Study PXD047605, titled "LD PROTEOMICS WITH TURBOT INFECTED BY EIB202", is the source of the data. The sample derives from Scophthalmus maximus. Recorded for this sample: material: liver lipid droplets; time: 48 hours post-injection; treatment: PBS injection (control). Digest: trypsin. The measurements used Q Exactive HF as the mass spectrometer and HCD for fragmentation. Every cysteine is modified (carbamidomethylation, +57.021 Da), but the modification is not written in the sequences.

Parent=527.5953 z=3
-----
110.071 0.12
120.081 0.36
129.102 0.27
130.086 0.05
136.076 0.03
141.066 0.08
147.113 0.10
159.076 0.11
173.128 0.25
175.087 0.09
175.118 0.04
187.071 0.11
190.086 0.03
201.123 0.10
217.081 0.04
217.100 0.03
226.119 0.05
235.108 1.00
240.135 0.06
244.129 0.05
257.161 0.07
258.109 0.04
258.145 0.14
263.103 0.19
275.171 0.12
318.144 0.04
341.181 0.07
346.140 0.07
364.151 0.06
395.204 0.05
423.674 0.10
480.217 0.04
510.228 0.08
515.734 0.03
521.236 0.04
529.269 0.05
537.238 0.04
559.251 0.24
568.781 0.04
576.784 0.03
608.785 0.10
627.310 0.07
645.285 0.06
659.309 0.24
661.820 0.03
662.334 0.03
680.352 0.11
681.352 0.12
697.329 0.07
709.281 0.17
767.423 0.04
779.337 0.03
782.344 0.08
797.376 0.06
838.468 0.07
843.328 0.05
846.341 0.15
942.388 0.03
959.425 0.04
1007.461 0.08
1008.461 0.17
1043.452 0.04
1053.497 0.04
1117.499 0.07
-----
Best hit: EKEHLFSSLDYGR (high)
Modified residues: none
Formula: C70H105N19O23
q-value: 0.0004
Peak identities:
110.071: immonium H
120.081: immonium F
136.076: immonium Y
175.118: y1
240.135: b2-H2O
258.145: b2
395.204: y3
510.228: y4
529.269: y9^2+
797.376: y7
Probable second peptide in the scan: DFTVSALHGDM(+15.99)DQK (3+, m/z 527.24): y1 147.113, b2 263.103, y2 275.171, b3 364.151, y6 709.281, y7 846.341, y8 959.425